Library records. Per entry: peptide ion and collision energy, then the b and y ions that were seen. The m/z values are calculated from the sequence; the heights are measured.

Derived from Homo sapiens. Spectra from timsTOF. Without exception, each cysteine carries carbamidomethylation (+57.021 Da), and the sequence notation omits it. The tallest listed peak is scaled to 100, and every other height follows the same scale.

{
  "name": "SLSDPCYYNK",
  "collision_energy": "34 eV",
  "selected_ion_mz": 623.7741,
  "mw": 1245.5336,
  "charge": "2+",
  "peak_list": {"403.182": [31.6, "b4"],"424.219": [14.2, "y3"],"500.235": [17.6, "b5"],"587.282": [11.5, "y4"],"660.266": [6.3, "b6"],"747.313": [10.6, "y5"],"844.366": [100.0, "y6"],"959.393": [9.7, "y7"],"1046.425": [28.7, "y8"]}
}

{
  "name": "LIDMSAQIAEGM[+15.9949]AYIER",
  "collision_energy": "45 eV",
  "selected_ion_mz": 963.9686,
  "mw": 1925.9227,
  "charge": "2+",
  "peak_list": {"473.243": [95.2, "b4"],"560.275": [66.4, "b5"],"759.371": [100.0, "b7"],"798.381": [66.4, "y6"],"872.455": [68.3, "b8"],"1072.534": [20.2, "b10"],"1276.591": [37.5, "b12"]}
}

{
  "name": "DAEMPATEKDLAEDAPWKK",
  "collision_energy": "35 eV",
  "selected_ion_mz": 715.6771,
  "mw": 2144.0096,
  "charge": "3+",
  "peak_list": {"316.114": [83.3, "b3"],"447.154": [95.1, "b4"],"461.287": [38.2, "y3"],"529.287": [23.6, "y9^2+"],"558.340": [15.3, "y4"],"629.377": [46.5, "y5"],"650.848": [49.3, "y11^2+"],"715.370": [66.7, "y12^2+"],"744.404": [33.3, "y6"],"765.894": [100.0, "y13^2+"],"801.412": [58.3, "y14^2+"],"849.938": [93.8, "y15^2+"],"873.446": [34.0, "y7"],"915.459": [93.1, "y16^2+"],"944.484": [14.6, "y8"],"979.980": [60.4, "y17^2+"],"1088.456": [13.9, "b10"],"1201.541": [19.4, "b11"],"1401.620": [37.5, "b13"]}
}